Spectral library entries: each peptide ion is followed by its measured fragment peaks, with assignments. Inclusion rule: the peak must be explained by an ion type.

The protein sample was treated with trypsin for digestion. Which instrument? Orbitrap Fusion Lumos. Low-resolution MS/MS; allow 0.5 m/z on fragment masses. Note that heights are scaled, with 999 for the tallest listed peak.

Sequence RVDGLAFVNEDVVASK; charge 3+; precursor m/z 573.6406
120.10 : 687 immonium F
147.15 : 57 y1
216.16 : 40 y2-H2O
234.16 : 131 y2
305.17 : 207 y3
371.23 : 118 b3
404.19 : 167 y4
428.26 : 107 b4
429.92 : 56 b8^2
503.29 : 126 y5
513.29 : 83 a5
541.34 : 266 b5
584.30 : 212 a6
612.32 : 999 b6
613.37 : 59 b6 M+1
618.32 : 132 y6
731.40 : 327 a7
747.32 : 150 y7
759.38 : 942 b7
760.37 : 92 b7 M+1
844.39 : 80 y8-NH3
858.39 : 74 b8
861.40 : 383 y8
862.32 : 53 y8 M+1
943.41 : 20 y9-NH3
960.47 : 45 y9
Estimated probability: 99%

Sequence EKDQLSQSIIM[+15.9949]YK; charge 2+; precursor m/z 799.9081
129.10 : 999 y1-H2O
147.10 : 114 y1
240.21 : 569 b2-H2O
258.15 : 188 b2
310.14 : 509 y2
355.11 : 243 b3-H2O
373.14 : 122 b3
457.24 : 424 y3
483.25 : 141 b4-H2O
570.27 : 276 y4
596.31 : 129 b5-H2O
683.38 : 231 y5
752.36 : 73 y6-H2O
770.36 : 323 y6
881.42 : 72 y7-NH3
Estimated probability: 99%

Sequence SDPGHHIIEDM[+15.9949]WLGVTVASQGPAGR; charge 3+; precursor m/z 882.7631
159.05 : 877 immonium W
175.05 : 103 y1 or a2
232.01 : 91 y2
429.33 : 405 b8^2
494.16 : 122 b5
551.33 : 549 b10^2
568.26 : 183 y6-NH3
585.33 : 331 y6
672.35 : 999 y7
718.06 : 571 b12^2
743.34 : 802 y8
842.28 : 324 y9
943.53 : 381 y10
Estimated probability: 98%

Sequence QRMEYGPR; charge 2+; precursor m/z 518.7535
158.01 : 78 y1-NH3
175.14 : 174 y1
255.16 : 163 y2-NH3
267.99 : 87 b2-NH3
285.09 : 88 b2
312.24 : 125 y3-NH3
329.12 : 225 y3
388.18 : 55 a3
399.23 : 104 b3-NH3
492.13 : 470 y4
509.88 : 999 precursor-H2O^2
545.23 : 411 b4
621.36 : 153 y5
708.43 : 119 b5
747.30 : 114 b6-H2O
752.30 : 386 y6
765.41 : 234 b6
862.13 : 149 b7
Estimated probability: 99%